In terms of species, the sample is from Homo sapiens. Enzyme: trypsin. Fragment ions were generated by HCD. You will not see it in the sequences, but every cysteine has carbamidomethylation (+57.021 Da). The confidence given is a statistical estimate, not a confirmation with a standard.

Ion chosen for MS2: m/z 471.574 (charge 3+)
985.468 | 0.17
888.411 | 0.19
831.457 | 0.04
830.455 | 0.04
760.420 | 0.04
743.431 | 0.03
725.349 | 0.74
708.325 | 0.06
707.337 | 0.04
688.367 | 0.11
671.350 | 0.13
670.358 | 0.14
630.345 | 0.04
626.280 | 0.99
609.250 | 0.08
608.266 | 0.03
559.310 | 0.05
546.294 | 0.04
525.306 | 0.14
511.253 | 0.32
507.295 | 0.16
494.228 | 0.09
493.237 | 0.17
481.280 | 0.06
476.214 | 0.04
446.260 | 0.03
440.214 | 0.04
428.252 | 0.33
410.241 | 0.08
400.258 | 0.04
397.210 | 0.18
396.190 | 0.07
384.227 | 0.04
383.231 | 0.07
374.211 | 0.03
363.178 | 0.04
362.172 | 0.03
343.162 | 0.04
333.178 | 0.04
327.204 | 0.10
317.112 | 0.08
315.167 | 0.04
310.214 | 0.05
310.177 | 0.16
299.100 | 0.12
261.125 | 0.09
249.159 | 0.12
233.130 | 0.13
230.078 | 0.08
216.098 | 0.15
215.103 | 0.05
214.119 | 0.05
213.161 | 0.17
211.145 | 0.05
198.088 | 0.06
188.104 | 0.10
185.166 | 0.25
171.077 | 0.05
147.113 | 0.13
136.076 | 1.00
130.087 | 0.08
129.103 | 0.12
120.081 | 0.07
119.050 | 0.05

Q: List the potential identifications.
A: LVNTPYVDNSYK
Estimated confidence: 99%

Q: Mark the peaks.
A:
147.11 → y1
310.18 → y2
397.21 → y3
511.25 → y4
626.28 → y5
725.35 → y6
363.18 → y6^2+
888.41 → y7
985.47 → y8
493.24 → y8^2+
213.16 → b2
327.20 → b3
428.25 → b4
525.31 → b5
688.37 → b6
129.10 → y1-H2O
130.09 → y1-NH3
494.23 → y4-NH3
608.27 → y5-H2O
609.25 → y5-NH3
707.34 → y6-H2O
708.33 → y6-NH3
410.24 → b4-H2O
507.30 → b5-H2O
670.36 → b6-H2O
185.17 → a2
400.26 → a4
188.10 → internal NT-CO
198.09 → internal NT-H2O
214.12 → internal VN
215.10 → internal VD
216.10 → internal NT
230.08 → internal DN
233.13 → internal PY-CO
261.13 → internal PY
299.10 → internal DNS-H2O
315.17 → internal VNT
317.11 → internal DNS
362.17 → internal TPY
476.21 → internal NTPY
136.08 → imm. Y

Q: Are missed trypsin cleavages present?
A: Zero.

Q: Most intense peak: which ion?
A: Ion imm. Y is the peak at m/z 136.076: the immonium ion of tyrosine.

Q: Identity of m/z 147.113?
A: The ion at m/z 147.113 is y1, corresponding to the last residue (K), charge 1+.